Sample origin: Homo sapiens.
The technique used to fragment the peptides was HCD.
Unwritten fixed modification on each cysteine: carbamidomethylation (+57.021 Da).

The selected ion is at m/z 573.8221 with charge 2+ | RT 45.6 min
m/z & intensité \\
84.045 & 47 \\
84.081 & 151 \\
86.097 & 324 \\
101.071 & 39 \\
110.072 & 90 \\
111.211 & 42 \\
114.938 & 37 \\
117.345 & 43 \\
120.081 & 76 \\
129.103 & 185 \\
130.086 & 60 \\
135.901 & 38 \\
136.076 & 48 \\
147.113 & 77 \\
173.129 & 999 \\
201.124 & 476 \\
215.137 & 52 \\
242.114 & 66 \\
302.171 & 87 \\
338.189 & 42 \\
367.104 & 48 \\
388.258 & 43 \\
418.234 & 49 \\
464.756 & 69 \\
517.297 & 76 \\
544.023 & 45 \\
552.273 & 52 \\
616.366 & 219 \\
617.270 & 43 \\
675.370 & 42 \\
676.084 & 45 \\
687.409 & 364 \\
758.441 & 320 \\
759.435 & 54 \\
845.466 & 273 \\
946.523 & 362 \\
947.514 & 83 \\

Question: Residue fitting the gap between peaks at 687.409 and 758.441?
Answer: They sit 71.032 apart, and that matches alanine (A) (residue mass 71.037).

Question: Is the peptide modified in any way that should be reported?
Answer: Negative.

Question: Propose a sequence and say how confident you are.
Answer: SLTSAAVEQIK [confident, 99%]

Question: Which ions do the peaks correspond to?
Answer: immonium E-H2O = 84.045; immonium K-NH3 = 84.081; immonium L/I = 86.097; immonium Q = 101.071; y1-H2O = 129.103; y1-NH3 = 130.086; y1 = 147.113; a2 = 173.129; b2 = 201.124; internal LT = 215.137; b3 = 302.171; y3 = 388.258; y9-H2O^2+ = 464.756; y4 = 517.297; y5 = 616.366; y6 = 687.409; y7 = 758.441; y8 = 845.466; y9 = 946.523